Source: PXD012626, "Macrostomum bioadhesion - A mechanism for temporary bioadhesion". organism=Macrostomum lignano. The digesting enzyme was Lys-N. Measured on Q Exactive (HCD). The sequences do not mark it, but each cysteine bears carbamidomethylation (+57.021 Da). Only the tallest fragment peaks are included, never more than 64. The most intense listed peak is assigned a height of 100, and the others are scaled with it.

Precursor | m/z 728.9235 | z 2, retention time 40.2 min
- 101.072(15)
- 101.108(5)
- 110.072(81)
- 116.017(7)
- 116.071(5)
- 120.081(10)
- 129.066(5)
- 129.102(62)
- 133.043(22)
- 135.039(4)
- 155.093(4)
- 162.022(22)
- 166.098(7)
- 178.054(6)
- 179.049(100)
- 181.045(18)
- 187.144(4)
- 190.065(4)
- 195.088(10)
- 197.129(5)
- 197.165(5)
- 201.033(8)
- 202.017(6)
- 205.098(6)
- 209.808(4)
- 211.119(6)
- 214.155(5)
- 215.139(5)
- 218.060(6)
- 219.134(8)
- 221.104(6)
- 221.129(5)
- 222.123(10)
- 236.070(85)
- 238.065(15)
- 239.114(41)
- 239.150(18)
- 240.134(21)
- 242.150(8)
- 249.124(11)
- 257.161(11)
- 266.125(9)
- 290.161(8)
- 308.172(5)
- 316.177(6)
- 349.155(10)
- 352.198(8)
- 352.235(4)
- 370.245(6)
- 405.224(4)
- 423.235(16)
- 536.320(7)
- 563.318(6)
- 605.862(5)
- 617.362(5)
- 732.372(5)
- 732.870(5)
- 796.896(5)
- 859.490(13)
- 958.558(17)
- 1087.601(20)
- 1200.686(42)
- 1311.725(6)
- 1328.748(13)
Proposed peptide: KQLEVEIREITV (99%)
Molecular formula: C64H113N17O21
Precursor mass error: +1.9 ppm
Explained intensity: 23%
Bonds covered: 8 of 11
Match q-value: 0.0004
Stretches of unproven order: E6-I7, R8-E9, T11-V12
Fragment annotation:
  101.07 Q immonium
  101.11 a1
  219.13 y2
  239.15 b2-H2O
  240.13 b2-NH3
  257.16 b2
  352.24 b3-H2O
  370.25 b3
  563.32 b9++
  617.36 y5
  859.49 y7
  958.56 y8
  1087.60 y9
  1200.69 y10
  1311.73 y11-NH3
  1328.75 y11